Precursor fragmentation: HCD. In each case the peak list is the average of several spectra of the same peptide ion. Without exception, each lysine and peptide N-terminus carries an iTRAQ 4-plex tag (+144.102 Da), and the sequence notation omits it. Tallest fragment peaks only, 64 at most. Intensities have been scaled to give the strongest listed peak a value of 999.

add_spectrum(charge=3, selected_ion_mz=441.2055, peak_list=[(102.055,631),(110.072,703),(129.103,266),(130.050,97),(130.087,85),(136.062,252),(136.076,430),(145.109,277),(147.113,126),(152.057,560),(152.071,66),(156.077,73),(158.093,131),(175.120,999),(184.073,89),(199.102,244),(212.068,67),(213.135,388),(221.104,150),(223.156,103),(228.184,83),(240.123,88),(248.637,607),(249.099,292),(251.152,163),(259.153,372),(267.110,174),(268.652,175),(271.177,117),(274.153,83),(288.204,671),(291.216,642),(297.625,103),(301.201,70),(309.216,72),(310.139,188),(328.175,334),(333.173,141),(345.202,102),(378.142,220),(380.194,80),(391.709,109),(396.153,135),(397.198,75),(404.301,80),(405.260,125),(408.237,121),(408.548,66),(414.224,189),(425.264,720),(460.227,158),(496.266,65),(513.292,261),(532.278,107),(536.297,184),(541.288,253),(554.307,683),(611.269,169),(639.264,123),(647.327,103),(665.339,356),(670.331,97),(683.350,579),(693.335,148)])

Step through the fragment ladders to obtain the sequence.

With m/z 441.2055 and charge 3+, the precursor has a neutral mass of 1320.595 Da.

Take water plus a proton (19.018) as the start and read the y series from the C-terminus:
y1 175.120: +156.102 = R
y2 288.204: +113.084 = L/I
y3 425.264: +137.060 = H
y4 554.307: +129.043 = E
y5 683.350: +129.043 = E
Difference between MH+ and the last y ion: 638.25 = a stretch that the mass alone does not identify

b-ion series, N-terminus onward, starting at 1.007 (a proton):
b1 259.153: +258.146 = N with the terminal +144.10
b? 639.264: +380.111 = a stretch that the mass alone does not identify

These steps get as far as N[380.111 Da]EEHLR, leaving the gaps open. Leu and Ile weigh the same, so both are written L.

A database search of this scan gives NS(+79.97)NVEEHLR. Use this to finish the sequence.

380.111 Da is S(+79.97)NV, whose residues add up to 380.110.
Whole peptide: calculated 1320.595 Da, measured 1320.595.

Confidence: secure, 99%
Peak assignments:
* 102.055 = imm E
* 110.072 = imm H
* 145.109 = whole tag
* 158.093 = y1-NH3
* 175.120 = y1
* 213.135 = y3^2
* 223.156 = int HL-CO
* 249.099 = int EH-H2O
* 251.152 = int HL
* 259.153 = b1
* 267.110 = int EH
* 268.652 = y4-H2O^2
* 271.177 = y2-NH3
* 288.204 = y2
* 328.175 = b2-H3PO4
* 333.173 = y5-H2O^2
* 378.142 = int EEH-H2O
* 380.194 = int EHL
* 391.709 = y6^2
* 396.153 = int EEH
* 408.237 = y3-NH3
* 408.548 = precursor-H3PO4^3
* 425.264 = y3
* 536.297 = y4-H2O
* 541.288 = b4-H3PO4
* 554.307 = y4
* 611.269 = a4
* 639.264 = b4
* 665.339 = y5-H2O
* 670.331 = b5-H3PO4
* 683.350 = y5